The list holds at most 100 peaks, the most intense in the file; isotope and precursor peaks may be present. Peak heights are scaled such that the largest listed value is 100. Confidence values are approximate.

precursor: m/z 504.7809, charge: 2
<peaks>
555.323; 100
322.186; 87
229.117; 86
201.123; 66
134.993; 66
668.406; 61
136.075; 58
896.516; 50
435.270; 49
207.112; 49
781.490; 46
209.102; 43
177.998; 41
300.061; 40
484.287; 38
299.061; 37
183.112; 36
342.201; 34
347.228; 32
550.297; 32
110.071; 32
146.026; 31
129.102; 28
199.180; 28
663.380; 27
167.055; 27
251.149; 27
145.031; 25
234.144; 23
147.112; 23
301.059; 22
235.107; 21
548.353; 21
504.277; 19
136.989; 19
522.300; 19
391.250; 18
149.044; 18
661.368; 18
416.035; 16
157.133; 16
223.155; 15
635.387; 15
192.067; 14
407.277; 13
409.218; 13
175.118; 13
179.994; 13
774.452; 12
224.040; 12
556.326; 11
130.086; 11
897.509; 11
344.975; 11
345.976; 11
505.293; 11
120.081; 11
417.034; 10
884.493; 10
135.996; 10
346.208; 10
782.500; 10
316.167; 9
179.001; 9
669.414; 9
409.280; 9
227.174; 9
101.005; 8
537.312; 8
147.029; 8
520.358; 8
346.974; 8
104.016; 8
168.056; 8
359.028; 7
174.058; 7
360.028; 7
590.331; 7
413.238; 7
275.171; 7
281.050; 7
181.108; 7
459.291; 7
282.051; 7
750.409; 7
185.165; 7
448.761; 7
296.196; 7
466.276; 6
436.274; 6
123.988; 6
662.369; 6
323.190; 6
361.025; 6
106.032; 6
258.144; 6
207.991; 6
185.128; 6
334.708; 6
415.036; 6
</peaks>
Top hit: AYLAMLAQK (90%)
Explained intensity: 13%
Bond coverage: 7 of 8
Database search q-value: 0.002
Explained peaks:
y1+	147.112
y2+	275.171
y3+	346.208
y4+	459.291
y5+	590.331
y6+	661.368
y7+	774.452
b2+	235.107
y1-H2O+	129.102
y1-NH3+	130.086
y2-NH3+	258.144
a2+	207.112
imm Y	136.075
y6+ iso1	662.369

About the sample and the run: Cleavage enzyme: trypsin. Instrument = Q Exactive HF.